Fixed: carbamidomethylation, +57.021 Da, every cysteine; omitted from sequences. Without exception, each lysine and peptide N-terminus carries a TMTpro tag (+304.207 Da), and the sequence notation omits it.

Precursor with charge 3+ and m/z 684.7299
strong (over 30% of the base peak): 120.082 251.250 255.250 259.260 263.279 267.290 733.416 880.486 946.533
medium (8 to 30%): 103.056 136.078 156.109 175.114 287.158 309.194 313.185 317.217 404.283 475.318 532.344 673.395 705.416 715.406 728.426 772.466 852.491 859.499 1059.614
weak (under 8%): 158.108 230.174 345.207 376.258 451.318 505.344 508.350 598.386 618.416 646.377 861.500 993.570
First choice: VQGGSFILSSVGSQLIR
Probability: 99%
Mods: only the fixed ones; Chemical formula: C85[13C]7H155N23[15N]2O27; Error: -1.0 ppm; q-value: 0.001; Termini: one end was not made by the enzyme
Peak labels: {"673.395": "y6", "772.466": "y7", "859.499": "y8", "946.533": "y9", "1059.614": "y10", "404.283": "b1", "532.344": "b2", "646.377": "b4", "733.416": "b5", "880.486": "b6", "993.570": "b7", "715.406": "b5-H2O", "705.416": "a5", "852.491": "a6", "120.082": "F immonium"}

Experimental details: Biological source: Cricetulus griseus. Sample conditions: run type: fraction series; strain: CHO-K1 GS; material: cells; extract: tryptic peptides, high pH reversed-phase fraction; fraction: fraction 4. Protease used: trypsin. Measured on timsTOF Pro.